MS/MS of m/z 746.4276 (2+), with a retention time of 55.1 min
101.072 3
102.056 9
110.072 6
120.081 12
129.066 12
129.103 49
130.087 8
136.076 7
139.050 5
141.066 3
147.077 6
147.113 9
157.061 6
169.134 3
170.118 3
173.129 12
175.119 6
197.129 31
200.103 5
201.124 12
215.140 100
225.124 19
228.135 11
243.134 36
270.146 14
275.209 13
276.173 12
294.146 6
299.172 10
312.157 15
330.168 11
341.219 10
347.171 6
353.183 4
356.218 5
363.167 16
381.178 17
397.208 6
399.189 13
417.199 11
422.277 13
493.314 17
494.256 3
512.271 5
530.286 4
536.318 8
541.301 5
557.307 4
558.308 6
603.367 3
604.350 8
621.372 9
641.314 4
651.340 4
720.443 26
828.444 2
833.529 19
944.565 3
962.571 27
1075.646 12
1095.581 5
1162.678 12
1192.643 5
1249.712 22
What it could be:
1) ELSSLEIVQAFKK (prob. 0.99)
Modified residues: none; Elemental formula: C68H114N16O21; Share of listed intensity explained: 74%; Bond coverage: 11 of 12; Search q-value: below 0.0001; Precursor neutral mass: 1490.841 Da; Order not shown by the fragments: E1-L2
Ion assignments: {"101.072": "imm(Q)", "102.056": "a(1)", "120.081": "imm(F)", "129.103": "y(1)-18", "130.087": "y(1)-17", "147.113": "y(1)", "173.129": "LS-28 internal", "200.103": "QA internal", "201.124": "LS internal", "215.140": "a(2)", "225.124": "b(2)-18", "228.135": "VQ internal", "243.134": "b(2)", "275.209": "y(2)", "276.173": "FK internal", "299.172": "VQA internal", "312.157": "b(3)-18", "330.168": "b(3)", "341.219": "IVQ internal", "347.171": "QAF internal", "356.218": "LEI internal", "399.189": "b(4)-18", "417.199": "b(4)", "422.277": "y(3)", "493.314": "y(4)", "512.271": "b(5)-18", "530.286": "b(5)", "604.350": "y(5)-17", "621.372": "y(5)", "641.314": "b(6)-18", "720.443": "y(6)", "833.529": "y(7)", "944.565": "y(8)-18", "962.571": "y(8)", "1075.646": "y(9)", "1162.678": "y(10)", "1249.712": "y(11)"}

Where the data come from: Experimental condition: material: cell pellet. The protein sample was treated with trypsin for digestion. Recorded on Q Exactive.